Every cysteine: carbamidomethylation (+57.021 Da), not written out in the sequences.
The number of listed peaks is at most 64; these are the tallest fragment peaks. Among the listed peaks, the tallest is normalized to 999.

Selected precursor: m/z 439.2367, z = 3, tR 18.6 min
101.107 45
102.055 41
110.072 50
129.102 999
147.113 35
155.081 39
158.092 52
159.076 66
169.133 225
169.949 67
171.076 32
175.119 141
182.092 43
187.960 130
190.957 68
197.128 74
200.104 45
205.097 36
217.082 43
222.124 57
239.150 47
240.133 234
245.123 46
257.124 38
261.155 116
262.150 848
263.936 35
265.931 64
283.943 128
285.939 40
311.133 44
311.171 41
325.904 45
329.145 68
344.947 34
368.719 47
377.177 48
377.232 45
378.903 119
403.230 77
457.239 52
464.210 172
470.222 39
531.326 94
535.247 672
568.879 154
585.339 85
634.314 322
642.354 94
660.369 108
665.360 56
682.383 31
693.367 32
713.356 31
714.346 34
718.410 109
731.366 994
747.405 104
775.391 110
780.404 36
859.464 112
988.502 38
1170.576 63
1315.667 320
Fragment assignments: a1 = 101.107 | immonium E = 102.055 | y1-NH3 = 158.092 | internal-AS = 159.076 | internal-PV-CO = 169.133 | y1 = 175.119 | internal-PV = 197.128 | internal-QA = 200.104 | b2-H2O = 239.150 | b2-NH3 = 240.133 | y2-NH3 = 245.123 | y2 = 262.150 | internal-QAE-H2O = 311.133 | b3-NH3 = 311.171 | internal-QAE = 329.145 | y3 = 377.177 | b4 = 457.239 | y4 = 464.210 | internal-PVASD = 470.222 | y5 = 535.247 | b5 = 585.339 | y6 = 634.314 | b6-NH3 = 665.360 | b6 = 682.383 | y7-H2O = 713.356 | y7-NH3 = 714.346 | y7 = 731.366 | y8 = 859.464 | y9 = 988.502 | y11-NH3 = 1170.576
Ranked matches: {"KQAEKPVASDSR": "high, 99%"}
Mods: none
Calculated monoisotopic mass: 1314.6892 Da
Precursor mass error: -0.7 ppm
Matched intensity: 57%
Bonds covered: 9 of 11
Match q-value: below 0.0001
Protein match: Ryanodine receptor 2 (Ryr2, E9Q401)

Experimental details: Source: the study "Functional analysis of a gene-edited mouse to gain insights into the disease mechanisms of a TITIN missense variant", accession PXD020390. Sample from Mus musculus. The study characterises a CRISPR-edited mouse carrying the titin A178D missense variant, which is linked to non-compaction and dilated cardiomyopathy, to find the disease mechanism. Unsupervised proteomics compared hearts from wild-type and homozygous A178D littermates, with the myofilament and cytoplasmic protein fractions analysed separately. Conditions of this sample: material: heart. Digestion enzyme: trypsin. The peptides were measured on Q Exactive.